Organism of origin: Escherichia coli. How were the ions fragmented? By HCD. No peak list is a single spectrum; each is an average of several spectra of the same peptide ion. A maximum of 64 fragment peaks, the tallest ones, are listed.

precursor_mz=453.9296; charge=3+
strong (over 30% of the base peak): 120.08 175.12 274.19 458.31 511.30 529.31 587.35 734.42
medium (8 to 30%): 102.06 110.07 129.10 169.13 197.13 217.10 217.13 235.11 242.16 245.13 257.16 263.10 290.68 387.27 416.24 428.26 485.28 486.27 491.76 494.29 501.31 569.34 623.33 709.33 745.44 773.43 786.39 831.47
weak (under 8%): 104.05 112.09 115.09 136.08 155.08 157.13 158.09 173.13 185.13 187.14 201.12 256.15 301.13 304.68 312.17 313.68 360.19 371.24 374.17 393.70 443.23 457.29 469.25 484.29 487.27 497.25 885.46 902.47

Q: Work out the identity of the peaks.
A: 529.31 (b(5)), 587.35 (y(5)), 458.31 (y(4)), 120.08 (F immonium), 274.19 (y(2)), 734.42 (y(6)), 511.30 (b(5)-H2O), 175.12 (y(1)), 501.31 (a(5)), 217.13 (int. PF-CO), 387.27 (y(3)), 486.27 (y(9)-H2O 2+), 416.24 (y(7) 2+), 102.06 (E immonium), 773.43 (b(7)), 428.26 (b(4)), 831.47 (y(7)), 569.34 (y(5)-H2O), 245.13 (int. PF), 745.44 (a(7)), 257.16 (y(2)-NH3), 304.68 (b(6)-H2O 2+), 374.17 (int. PFE), 902.47 (b(8)), 371.24 (b(3)), 158.09 (y(1)-NH3), 185.13 (int. AL), 112.09 (R-NH3 immonium), 157.13 (int. AL-CO), 313.68 (b(6) 2+), 256.15 (b(5)-H2O 2+)

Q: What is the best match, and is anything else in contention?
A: RITGTPFEALVR (very high)

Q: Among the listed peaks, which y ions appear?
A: y1, y2, y3, y4, y5, y6 and y7.